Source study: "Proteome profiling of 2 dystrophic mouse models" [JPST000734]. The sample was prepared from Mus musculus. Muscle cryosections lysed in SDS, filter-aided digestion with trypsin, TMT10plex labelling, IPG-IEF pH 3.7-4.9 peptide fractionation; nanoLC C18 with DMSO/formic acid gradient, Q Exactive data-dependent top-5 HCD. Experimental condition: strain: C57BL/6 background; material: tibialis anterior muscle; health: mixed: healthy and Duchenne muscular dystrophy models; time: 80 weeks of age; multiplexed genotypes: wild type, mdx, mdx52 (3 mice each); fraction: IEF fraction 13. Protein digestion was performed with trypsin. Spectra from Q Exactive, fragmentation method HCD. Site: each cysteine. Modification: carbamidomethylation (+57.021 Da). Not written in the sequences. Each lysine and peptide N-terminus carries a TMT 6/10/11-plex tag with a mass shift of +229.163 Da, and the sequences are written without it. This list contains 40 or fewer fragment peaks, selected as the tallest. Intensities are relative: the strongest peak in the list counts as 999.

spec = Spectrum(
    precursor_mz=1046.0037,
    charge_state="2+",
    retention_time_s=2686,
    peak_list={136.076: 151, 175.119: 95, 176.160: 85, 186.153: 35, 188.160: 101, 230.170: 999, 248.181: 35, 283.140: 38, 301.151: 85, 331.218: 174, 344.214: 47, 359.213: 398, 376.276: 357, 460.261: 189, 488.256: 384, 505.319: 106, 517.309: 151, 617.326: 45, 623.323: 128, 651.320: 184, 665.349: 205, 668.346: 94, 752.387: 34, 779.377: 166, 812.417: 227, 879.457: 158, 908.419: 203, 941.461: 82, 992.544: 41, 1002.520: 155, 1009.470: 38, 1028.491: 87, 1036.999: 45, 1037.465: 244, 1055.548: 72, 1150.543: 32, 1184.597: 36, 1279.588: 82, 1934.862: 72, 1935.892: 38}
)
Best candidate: EEYQEELEFCEK, almost certain
Mods: only the fixed ones; Formula: C86[13C]8H141N17[15N]2O32S; Calculated mass: 2089.9920 Da; Share of listed intensity explained: 74%; Cleavages seen: 11 of 11; Protein: Hsp70-binding protein 1 (Hspbp1, Q99P31); Position in protein: 330-341; Species: Mus musculus; Order taken from the database: none
Annotated peaks: 230.17 -> intact tag; 359.21 -> b1; 488.26 -> b2; 376.28 -> y1; 1037.47 -> b6; 812.42 -> y4; 665.35 -> y3; 908.42 -> b5; 460.26 -> a2; 651.32 -> b3; 331.22 -> a1; 779.38 -> b4; 136.08 -> Imm-Y; 623.32 -> a3; 505.32 -> y2; 941.46 -> y5; 1279.59 -> b8; 1037.00 -> prec-H2O^2; 1009.47 -> a6; 1150.54 -> b7